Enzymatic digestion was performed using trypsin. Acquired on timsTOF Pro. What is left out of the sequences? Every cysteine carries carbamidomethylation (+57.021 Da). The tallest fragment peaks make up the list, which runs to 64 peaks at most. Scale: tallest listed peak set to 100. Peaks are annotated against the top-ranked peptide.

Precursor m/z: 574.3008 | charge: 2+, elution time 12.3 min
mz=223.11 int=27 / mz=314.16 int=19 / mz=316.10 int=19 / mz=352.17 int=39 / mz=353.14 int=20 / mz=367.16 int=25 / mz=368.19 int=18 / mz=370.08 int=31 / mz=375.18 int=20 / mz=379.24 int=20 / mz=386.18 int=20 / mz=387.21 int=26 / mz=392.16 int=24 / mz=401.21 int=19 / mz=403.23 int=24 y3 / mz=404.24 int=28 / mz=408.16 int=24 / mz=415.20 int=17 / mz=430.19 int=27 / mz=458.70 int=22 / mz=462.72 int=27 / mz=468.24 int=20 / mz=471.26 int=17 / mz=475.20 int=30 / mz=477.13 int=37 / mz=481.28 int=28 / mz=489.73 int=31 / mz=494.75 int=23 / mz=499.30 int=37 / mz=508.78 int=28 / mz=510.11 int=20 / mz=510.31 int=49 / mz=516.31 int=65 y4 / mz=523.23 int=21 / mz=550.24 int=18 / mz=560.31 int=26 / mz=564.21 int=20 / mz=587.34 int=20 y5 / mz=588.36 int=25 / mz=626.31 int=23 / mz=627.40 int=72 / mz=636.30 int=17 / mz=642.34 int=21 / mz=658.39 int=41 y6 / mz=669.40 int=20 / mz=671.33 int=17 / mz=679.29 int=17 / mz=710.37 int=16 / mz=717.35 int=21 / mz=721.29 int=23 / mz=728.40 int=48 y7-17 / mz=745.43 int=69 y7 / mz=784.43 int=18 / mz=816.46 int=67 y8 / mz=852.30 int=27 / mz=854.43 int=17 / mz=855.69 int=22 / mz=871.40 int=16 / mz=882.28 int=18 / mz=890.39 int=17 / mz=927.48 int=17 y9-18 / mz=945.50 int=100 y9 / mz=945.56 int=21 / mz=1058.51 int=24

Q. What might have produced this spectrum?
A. TTEASAALQQK
P(correct): 0.99

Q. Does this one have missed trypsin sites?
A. None present.

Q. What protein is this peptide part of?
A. Prostaglandin D2 synthase b, tandem duplicate 1 (LOC116038036, A0A8C9X7M2, Sander lucioperca), residues 146 to 156.

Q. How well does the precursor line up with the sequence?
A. Theory gives m/z 574.3013; the error is then -0.9 ppm.